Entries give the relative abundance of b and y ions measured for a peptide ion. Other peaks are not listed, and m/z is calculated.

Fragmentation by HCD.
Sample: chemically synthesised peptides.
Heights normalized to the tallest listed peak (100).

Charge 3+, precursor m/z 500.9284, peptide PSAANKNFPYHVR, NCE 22
175.119 12 y1
185.092 21 b2
274.187 5 y2
336.185 32 y5 2+
409.719 6 y6 2+
411.246 7 y3
415.711 32 b8 2+
464.238 8 b9 2+
466.741 9 y7 2+
545.769 7 b10 2+
569.304 12 b6
587.809 7 y9 2+
623.328 23 y10 2+
658.847 67 y11 2+
663.833 7 b12 2+
671.362 71 y5
683.347 8 b7
702.363 100 y12 2+
818.431 15 y6
830.416 8 b8

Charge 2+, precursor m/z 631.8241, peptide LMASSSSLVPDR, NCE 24
175.119 10 y1
245.132 51 b2
316.169 21 b3
387.199 92 y3
403.201 6 b4
486.267 31 y4
509.762 7 y10 2+
575.282 10 y11 2+
599.351 16 y5
686.383 20 y6
773.415 31 y7
777.381 5 b8
860.447 34 y8
876.450 13 b9
947.479 48 y9
1018.516 100 y10
1149.557 3 y11

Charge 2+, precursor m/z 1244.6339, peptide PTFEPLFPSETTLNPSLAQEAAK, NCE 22
147.113 4 y1
289.187 6 y3
475.219 43 b4
546.288 12 y5
617.325 14 y6
832.424 100 b7
914.494 31 y9
1007.528 51 y19 2+
1028.537 15 y10
1072.050 6 y20 2+
1145.584 6 y21 2+
1242.669 5 y12
1343.717 7 y13
1460.731 6 b13
1574.774 7 b14
1656.844 60 y16
1803.912 11 y17

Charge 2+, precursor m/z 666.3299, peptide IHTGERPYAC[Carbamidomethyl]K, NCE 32
147.113 5 y1
251.150 72 b2
307.143 12 y2
352.198 5 b3
593.277 12 b10 2+
609.788 69 y10 2+
638.297 12 y5
794.398 4 y6
980.462 29 y8
1025.516 6 b9
1081.510 100 y9